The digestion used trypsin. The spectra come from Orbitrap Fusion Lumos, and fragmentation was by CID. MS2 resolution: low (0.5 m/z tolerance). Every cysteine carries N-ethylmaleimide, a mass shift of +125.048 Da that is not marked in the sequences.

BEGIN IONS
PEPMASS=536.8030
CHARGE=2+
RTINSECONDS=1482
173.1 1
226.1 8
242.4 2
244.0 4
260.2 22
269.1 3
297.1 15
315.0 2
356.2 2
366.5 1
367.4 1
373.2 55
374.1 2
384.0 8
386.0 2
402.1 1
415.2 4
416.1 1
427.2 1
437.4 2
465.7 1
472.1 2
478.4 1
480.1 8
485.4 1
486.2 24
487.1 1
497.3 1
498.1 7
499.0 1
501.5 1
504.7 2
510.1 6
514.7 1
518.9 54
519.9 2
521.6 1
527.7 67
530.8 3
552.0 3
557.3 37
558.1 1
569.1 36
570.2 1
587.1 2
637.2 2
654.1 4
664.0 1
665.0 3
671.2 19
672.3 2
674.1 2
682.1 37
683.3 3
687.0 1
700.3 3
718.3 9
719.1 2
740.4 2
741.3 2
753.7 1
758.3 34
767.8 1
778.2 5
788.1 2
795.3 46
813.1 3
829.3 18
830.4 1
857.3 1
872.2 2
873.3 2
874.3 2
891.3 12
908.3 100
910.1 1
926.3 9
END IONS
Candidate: ENASNAILIK - 99%
PTMs: none
Elemental formula: C46H81N13O16
Backbone bonds with an ion: 8 of 9
Measured neutral mass: 1071.591 Da
Order not fixed by the main ion series: E1-N2
Peaks accounted for: 908.3 b9-H2O | 527.7 precursor-H2O++ | 373.2 y3 | 795.3 b8-H2O | 557.3 y5 | 682.1 b7-H2O | 569.1 b6-H2O | 758.3 y7 | 486.2 y4 | 260.2 y2 | 671.2 y6 | 829.3 y8 | 297.1 b3-H2O | 926.3 b9 | 226.1 b2-H2O | 384.0 b4-H2O | 498.1 b5-H2O | 415.2 y8++ | 244.0 b2 | 700.3 b7 | 813.1 b8 | 315.0 b3 | 672.3 y6 isotope | 374.1 y3 isotope | 558.1 y5 isotope | 487.1 y4 isotope | 570.2 b6-H2O isotope | 830.4 y8 isotope